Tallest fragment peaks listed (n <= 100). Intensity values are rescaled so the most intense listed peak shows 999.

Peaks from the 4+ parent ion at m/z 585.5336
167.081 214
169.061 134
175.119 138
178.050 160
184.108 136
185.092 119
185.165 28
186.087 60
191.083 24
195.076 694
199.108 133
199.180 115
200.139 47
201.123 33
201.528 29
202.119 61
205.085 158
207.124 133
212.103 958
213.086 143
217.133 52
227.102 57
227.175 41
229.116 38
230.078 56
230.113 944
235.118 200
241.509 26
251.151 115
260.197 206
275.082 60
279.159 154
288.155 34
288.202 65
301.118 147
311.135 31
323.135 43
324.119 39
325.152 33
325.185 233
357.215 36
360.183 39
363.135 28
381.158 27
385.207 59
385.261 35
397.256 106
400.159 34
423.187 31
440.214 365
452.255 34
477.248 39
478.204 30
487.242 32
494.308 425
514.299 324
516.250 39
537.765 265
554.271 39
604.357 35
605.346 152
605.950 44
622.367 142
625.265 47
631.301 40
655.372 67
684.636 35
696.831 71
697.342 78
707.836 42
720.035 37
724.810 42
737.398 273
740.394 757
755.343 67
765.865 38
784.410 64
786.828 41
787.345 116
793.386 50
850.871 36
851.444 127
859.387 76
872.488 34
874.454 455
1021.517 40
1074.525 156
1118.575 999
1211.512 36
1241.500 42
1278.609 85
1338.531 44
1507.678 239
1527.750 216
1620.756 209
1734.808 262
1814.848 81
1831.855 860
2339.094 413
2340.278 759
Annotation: 175.119 (y1), 201.123 (b2), 202.119 (y3(2+)), 288.155 (b3), 288.202 (y2), 357.215 (a4), 385.207 (b4), 696.831 (b12(2+)), 1507.678 (b13), 2339.094 (p)
Call: SLSPVFNHTM(+15.99)VYDGFGPADLR, probable, 90%
PTMs: oxidation on M10 | Elemental formula: C105H155N27O32S | Calculated mass: 2338.1052 Da | Error: +0.0 ppm | Explained intensity: 7% | Bond coverage: 8 of 20 | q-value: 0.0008 | Protein: Synaptotagmin-like protein 1 (SYTL1, Q8IYJ3) | Organism: Homo sapiens | Precursor neutral mass: 2338.105 Da | Residues the ladder does not order: S1-L2, V5-Y12, G14-A18

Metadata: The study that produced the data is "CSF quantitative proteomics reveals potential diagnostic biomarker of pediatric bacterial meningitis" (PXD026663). The sample was taken from Homo sapiens. The enzyme used for digestion was trypsin. Acquisition instrument: Q Exactive. Fragment m/z values are singly charged equivalents where a charge could be assigned, and as recorded otherwise.